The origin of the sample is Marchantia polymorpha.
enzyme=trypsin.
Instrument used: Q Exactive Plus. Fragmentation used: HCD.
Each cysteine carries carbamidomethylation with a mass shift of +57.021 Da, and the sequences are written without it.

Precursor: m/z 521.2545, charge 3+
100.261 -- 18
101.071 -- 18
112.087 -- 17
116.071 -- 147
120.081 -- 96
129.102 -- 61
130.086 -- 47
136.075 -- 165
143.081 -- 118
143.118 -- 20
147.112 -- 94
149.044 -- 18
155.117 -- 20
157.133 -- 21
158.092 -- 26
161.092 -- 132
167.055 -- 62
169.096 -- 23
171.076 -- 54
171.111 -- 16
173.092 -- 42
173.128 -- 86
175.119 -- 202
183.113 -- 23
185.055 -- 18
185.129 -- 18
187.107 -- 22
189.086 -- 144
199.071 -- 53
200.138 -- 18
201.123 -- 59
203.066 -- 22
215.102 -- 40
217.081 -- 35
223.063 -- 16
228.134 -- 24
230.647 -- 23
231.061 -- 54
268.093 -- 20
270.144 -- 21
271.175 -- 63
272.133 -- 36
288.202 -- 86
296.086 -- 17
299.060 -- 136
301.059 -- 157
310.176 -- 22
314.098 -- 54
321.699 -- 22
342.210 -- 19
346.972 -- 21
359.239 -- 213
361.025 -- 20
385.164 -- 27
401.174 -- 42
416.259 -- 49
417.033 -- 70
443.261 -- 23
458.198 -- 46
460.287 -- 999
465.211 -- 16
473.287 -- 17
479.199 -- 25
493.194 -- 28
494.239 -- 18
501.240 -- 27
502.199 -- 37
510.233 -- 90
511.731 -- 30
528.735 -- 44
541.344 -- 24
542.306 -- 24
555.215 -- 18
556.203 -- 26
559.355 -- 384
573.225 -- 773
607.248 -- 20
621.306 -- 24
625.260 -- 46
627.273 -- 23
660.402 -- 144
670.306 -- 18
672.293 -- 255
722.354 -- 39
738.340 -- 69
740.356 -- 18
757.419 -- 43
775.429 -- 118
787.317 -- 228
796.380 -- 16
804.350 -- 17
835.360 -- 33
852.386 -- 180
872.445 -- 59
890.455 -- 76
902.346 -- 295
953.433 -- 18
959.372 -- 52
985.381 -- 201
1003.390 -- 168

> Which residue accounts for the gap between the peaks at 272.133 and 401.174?
Measured gap 129.041 versus residue mass 129.043: a match to glutamate (E).

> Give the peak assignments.
  175.119 y(1) +R
  288.202 y(2) +L
  359.239 y(3) +A
  460.287 y(4) +T
  230.647 y(4)^2+
  559.355 y(5) +V
  660.402 y(6) +T
  775.429 y(7) +D
  890.455 y(8) +D
  272.133 b(2) +RD
  401.174 b(3) +E
  458.198 b(4) +G
  573.225 b(5) +D
  672.293 b(6) +V
  787.317 b(7) +D
  902.346 b(8) +D
  1003.390 b(9) +T
  502.199 b(9)^2+
  158.092 y(1)-NH3
  271.175 y(2)-NH3
  342.210 y(3)-NH3
  443.261 y(4)-NH3
  541.344 y(5)-H2O
  321.699 y(6)-H2O^2+
  757.419 y(7)-H2O
  872.445 y(8)-H2O
  555.215 b(5)-H2O
  556.203 b(5)-NH3
  985.381 b(9)-H2O
  493.194 b(9)-H2O^2+
  157.133 internal AL-CO
  173.092 internal TA
  173.128 internal TV-CO
  183.113 internal TV-H2O
  185.129 internal AL
  187.107 internal DV-CO
  189.086 internal DT-CO
  199.071 internal DT-H2O
  201.123 internal TV
  203.066 internal DD-CO
  215.102 internal DV
  217.081 internal DT
  231.061 internal DD
  112.087 R-NH3 immonium

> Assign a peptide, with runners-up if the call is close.
RDEGDVDDTVTALR (confidence 99%)

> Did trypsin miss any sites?
The enzyme failed to cut after R1, giving a count of 1.

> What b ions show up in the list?
b2, b3, b4, b5, b6, b7, b8 and b9.